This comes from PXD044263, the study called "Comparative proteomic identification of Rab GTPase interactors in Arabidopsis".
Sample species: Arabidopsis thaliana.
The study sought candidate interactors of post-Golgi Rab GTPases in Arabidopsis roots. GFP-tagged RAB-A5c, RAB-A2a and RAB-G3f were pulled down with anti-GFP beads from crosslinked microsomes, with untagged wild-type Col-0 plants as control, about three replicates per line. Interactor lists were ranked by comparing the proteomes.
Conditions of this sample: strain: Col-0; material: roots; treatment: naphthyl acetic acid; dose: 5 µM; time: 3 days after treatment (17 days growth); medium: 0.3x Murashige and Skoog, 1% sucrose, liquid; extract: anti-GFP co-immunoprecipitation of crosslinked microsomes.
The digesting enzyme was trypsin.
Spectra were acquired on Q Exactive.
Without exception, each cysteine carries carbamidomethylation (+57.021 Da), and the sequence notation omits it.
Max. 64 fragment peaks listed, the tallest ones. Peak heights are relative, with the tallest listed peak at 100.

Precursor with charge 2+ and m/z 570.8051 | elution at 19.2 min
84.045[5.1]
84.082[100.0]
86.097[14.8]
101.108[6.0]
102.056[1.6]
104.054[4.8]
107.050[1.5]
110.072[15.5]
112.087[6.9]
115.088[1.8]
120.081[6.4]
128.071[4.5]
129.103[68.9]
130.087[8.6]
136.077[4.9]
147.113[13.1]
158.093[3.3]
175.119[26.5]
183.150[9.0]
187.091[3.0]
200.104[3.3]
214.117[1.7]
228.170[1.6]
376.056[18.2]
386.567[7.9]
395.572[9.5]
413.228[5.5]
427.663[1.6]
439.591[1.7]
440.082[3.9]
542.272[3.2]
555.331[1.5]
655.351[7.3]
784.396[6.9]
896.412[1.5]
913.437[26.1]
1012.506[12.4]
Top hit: KVEELETHR - 0.99
Formula: C48H81N15O17
Explained intensity: 58%
Backbone bonds with an ion: 7 of 8
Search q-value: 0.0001
Fragment annotation:
m/z 84.045: immonium E-H2O
m/z 84.082: immonium K-NH3
m/z 86.097: immonium L/I
m/z 101.108: a1+
m/z 102.056: immonium E
m/z 110.072: immonium H
m/z 112.087: immonium R-NH3
m/z 158.093: y1-NH3+
m/z 175.119: y1+
m/z 228.170: b2+
m/z 413.228: y3+
m/z 542.272: y4+
m/z 655.351: y5+
m/z 784.396: y6+
m/z 896.412: y7-NH3+
m/z 913.437: y7+
m/z 1012.506: y8+